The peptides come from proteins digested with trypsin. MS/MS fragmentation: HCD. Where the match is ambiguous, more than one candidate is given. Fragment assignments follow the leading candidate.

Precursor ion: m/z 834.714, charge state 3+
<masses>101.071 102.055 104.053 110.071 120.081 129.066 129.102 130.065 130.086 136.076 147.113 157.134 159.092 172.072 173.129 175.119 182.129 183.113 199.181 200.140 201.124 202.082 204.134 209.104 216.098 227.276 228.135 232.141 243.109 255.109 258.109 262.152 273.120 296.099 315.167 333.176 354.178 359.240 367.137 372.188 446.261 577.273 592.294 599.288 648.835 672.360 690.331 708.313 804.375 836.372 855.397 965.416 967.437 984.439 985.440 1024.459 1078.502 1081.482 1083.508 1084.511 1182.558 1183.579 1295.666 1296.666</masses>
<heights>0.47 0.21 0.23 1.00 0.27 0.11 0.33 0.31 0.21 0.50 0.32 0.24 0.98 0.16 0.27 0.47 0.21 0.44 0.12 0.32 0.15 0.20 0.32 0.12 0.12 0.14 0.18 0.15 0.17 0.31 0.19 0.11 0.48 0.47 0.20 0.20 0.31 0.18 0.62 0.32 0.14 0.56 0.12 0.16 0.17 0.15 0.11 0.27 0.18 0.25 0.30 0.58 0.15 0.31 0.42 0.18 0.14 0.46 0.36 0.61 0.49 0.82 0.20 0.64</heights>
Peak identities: {"Q immonium": 101.071, "E immonium": 102.055, "M immonium": 104.053, "H immonium": 110.071, "y1-H2O": 129.102, "y1-NH3": 130.086, "Y immonium": 136.076, "y1": 147.113, "y2": 204.134, "internal-TGG": 216.098, "b2": 296.099, "y3-H2O": 315.167, "y3": 333.176, "b3": 367.137, "y4": 446.261, "b5": 577.273, "internal-PLMQE": 599.288, "y6": 690.331, "b6": 708.313, "y7": 804.375, "b7": 836.372, "b8": 965.416, "y8": 967.437, "y9": 1024.459, "b9": 1078.502, "y10": 1081.482}
Peptide candidates:
1) (carb)-DHAPLMQEINQTGGYNDEIEGK | 85%
2) anything else | 15%
PTMs: carbamylation on the N-terminus
Molecular formula: C104H160N30O40S
Monoisotopic mass: 2501.1129 Da
Share of listed intensity explained: 42%
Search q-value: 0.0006
Observed mass: 2501.120 Da
Order taken from the database: D1-H2, P4-L5, N10-T12, D17-E18